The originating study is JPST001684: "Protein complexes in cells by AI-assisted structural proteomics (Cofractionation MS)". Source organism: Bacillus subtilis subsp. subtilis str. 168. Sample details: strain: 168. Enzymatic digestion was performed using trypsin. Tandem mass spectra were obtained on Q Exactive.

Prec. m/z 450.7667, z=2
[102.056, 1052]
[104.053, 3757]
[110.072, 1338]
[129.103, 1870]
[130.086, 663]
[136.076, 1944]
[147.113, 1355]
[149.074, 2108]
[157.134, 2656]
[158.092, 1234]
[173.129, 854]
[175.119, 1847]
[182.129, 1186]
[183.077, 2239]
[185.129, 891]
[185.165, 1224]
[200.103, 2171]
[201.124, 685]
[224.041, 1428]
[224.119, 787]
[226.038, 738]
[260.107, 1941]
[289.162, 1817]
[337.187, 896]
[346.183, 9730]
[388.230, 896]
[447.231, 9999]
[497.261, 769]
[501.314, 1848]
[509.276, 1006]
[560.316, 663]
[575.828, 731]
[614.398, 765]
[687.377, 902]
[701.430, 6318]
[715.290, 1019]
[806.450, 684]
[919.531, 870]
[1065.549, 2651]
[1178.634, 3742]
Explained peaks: none made
Putative peptide: unknown